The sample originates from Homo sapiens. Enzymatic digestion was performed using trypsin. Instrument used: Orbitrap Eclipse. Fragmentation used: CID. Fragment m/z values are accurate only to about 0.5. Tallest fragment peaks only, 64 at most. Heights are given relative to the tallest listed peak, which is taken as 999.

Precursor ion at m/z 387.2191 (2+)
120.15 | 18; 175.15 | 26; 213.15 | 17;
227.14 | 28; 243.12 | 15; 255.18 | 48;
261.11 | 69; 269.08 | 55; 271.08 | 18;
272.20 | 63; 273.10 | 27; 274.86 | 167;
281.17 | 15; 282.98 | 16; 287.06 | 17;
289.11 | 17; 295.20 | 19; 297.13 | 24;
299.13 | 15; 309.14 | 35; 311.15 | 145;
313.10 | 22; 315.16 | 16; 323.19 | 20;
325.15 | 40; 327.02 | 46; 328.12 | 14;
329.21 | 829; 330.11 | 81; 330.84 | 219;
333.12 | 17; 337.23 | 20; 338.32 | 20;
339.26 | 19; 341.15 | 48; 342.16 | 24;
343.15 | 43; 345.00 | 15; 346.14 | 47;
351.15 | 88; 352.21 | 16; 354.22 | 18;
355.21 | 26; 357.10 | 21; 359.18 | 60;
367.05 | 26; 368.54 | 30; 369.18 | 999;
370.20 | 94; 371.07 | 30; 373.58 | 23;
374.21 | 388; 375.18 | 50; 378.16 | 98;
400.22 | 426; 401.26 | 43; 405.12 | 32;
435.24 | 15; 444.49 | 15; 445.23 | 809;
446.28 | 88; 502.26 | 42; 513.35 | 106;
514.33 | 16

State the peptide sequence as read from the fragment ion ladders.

Precursor record: m/z 387.2191 | charge 2+ | neutral mass 772.424 Da.

Series: y; read from: C-terminus; start: water plus a proton (19.018):
y1 175.15: +156.13 = R
y2 272.20: +97.05 = P
y3 329.21: +57.01 = G
y4 400.22: +71.01 = A
y5 513.35: +113.13 = L/I
Intact peptide (MH+) less the final y ion: 260.08 = a gap that may be E + M, or F + L/I, or L/I + M(+15.99), or P + Y (this step gives no order)

b ions read from the N-terminal end; the starting point is a proton (1.007):
b2 261.11: +260.10 = a gap that may be E + M, or F + L/I, or L/I + M(+15.99), or P + Y (this step gives no order)
b3 374.21: +113.10 = L/I
b4 445.23: +71.02 = A
b5 502.26: +57.03 = G
From the last b ion to the whole peptide (MH+, less water): 253.16 = a gap that may be P + R (this step gives no order)

From these steps alone: [gap 260.10]LAGPR. Leu and Ile weigh the same, so both are written L.

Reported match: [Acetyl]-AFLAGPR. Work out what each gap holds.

Gap 260.10 -> [Acetyl]-AF (260.116)
Its calculated mass is 772.423 Da, and the precursor gives 772.424.

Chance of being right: 0.99
Annotation: 175.15 = y1, 272.20 = y2, 329.21 = y3, 400.22 = y4, 513.35 = y5, 330.84 = y6(2+), 261.11 = b2, 374.21 = b3, 445.23 = b4, 502.26 = b5, 255.18 = y2-NH3, 311.15 = y3-H2O, 346.14 = a3, 378.16 = prec-H2O(2+), 375.18 = b3 iso1, 401.26 = y4 iso1, 446.28 = b4 iso1, 514.33 = y5 iso1